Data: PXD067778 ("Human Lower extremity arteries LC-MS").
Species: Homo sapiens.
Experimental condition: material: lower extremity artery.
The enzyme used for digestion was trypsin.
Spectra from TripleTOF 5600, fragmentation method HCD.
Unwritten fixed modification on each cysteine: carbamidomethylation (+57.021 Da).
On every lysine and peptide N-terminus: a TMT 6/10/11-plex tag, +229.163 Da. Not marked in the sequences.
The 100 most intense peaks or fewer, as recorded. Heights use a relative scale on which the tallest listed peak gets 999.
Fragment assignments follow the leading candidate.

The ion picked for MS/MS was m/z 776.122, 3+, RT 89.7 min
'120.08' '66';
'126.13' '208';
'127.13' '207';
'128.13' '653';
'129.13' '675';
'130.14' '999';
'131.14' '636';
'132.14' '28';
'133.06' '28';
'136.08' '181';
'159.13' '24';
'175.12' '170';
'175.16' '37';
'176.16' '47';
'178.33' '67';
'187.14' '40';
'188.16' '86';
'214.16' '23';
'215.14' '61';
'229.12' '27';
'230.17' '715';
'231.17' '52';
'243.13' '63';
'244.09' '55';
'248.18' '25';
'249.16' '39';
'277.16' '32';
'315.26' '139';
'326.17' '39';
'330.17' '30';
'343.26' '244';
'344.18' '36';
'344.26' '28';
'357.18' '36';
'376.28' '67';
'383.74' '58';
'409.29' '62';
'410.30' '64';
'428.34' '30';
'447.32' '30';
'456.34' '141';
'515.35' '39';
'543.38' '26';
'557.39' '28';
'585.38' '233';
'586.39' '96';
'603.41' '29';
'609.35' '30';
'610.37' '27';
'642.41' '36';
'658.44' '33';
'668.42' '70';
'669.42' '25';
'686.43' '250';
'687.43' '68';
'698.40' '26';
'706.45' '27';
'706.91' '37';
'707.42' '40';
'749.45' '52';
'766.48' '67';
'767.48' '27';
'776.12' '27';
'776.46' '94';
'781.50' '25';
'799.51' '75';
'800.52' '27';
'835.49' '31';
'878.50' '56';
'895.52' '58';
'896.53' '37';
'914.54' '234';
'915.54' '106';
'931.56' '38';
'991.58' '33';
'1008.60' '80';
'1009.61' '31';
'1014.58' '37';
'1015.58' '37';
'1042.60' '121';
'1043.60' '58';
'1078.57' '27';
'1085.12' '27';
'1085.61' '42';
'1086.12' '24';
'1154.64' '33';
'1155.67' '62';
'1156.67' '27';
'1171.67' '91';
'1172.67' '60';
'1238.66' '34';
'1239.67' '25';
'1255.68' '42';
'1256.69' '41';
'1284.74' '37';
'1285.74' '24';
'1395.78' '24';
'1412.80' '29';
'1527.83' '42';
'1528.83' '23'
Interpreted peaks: 130.14 tag reporter, 230.17 intact tag, 129.13 tag reporter, 128.13 tag reporter, 131.14 tag reporter, 686.43 b(4), 343.26 b(1), 914.54 b(6), 585.38 b(3), 126.13 tag reporter, 127.13 tag reporter, 136.08 imm. Y, 175.12 y(1), 456.34 b(2), 315.26 a(1), 1042.60 b(7), 915.54 b(6) isotope, 586.39 b(3) isotope, 1171.67 y(7), 1008.60 y(6), 799.51 b(5), 668.42 b(4)-H2O, 687.43 b(4) isotope, 766.48 y(4), 243.13 internal LE, 215.14 internal TI, 1172.67 y(7) isotope, 1043.60 b(7) isotope, 895.52 y(5), 383.74 y(4)++, 878.50 y(5)-NH3, 244.09 internal DQ, 231.17 intact tag isotope, 749.45 y(4)-NH3, 1527.83 y(10), 187.14 internal TI-CO, 249.16 internal LY-CO, 326.17 internal LET-H2O, 515.35 y(2)-NH3, 896.53 y(5) isotope, 706.91 y(9)++, 1284.74 y(8), 344.18 internal LET, 357.18 internal IDQ, 658.44 a(4), 1154.64 y(7)-NH3, 991.58 y(6)-NH3, 277.16 internal LY, 1009.61 y(6) isotope, 428.34 a(2), 330.17 internal TID, 603.41 y(3), 1412.80 y(9), 132.14 tag reporter isotope, 344.26 b(1) isotope, 557.39 a(3), 767.48 y(4) isotope, 776.12 p+++, 229.12 internal ID, 800.52 b(5) isotope, 698.40 y(9)-NH3++, 669.42 b(4)-H2O isotope, 781.50 b(5)-H2O, 1395.78 y(9)-NH3, 1285.74 y(8) isotope, 1528.83 y(10) isotope
Best hit: LLETIDQLYLEYAKR, 99%
Modifications: only the fixed ones
Formula: C102[13C]8H178N22[15N]2O30
Intensity explained: 85%
Backbone bonds with an ion: 13 of 14
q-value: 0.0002
Protein match: Alpha-actinin-1 (ACTN1, P12814)
Protein's organism: Homo sapiens
Neutral mass: 2325.344 Da